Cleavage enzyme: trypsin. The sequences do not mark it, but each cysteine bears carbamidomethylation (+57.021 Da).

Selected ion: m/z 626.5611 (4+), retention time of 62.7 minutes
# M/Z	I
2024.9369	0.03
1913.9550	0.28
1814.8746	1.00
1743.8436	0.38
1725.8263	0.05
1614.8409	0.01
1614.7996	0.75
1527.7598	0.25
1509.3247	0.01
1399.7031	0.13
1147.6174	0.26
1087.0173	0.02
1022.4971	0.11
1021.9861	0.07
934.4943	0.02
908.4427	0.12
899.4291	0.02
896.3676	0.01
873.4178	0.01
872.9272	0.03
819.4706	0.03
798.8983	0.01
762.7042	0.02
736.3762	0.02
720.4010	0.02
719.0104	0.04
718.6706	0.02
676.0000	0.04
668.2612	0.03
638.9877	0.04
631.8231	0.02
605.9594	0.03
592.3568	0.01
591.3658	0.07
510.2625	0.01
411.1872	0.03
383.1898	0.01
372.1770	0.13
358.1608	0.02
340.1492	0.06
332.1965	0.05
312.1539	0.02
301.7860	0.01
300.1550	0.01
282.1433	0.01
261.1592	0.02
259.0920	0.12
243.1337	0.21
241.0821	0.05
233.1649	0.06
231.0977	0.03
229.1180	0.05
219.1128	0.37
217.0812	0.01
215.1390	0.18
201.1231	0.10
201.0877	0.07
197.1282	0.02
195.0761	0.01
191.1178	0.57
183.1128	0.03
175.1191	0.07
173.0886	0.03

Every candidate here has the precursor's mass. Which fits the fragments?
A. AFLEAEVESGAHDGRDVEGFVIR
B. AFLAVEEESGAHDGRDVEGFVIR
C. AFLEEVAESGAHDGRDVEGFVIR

C, that is, AFLEEVAESGAHDGRDVEGFVIR. Matches (b and y ions) = 14 for A, 13 for B and 16 for C.

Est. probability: 99%
Peak identities:
175.1191 → y1
591.3658 → y5
720.4010 → y6
819.4706 → y7
934.4943 → y8
1147.6174 → y10
631.8231 → y11(2+)
1399.7031 → y12
1527.7598 → y14
1614.7996 → y15
1743.8436 → y16
1814.8746 → y17
1913.9550 → y18
1021.9861 → y19(2+)
219.1128 → b2
332.1965 → b3
798.8983 → y15-H2O(2+)
1725.8263 → y16-H2O
899.4291 → y17-NH3(2+)
191.1178 → a2
201.0877 → int. AE
201.1231 → int. EV-CO
215.1390 → int. LE-CO
217.0812 → int. ES
229.1180 → int. EV
231.0977 → int. EE-CO
233.1649 → int. FL-CO
241.0821 → int. EE-H2O
243.1337 → int. LE
259.0920 → int. EE
261.1592 → int. FL
282.1433 → int. EVA-H2O
300.1550 → int. EVA
340.1492 → int. EEV-H2O
358.1608 → int. EEV
372.1770 → int. LEE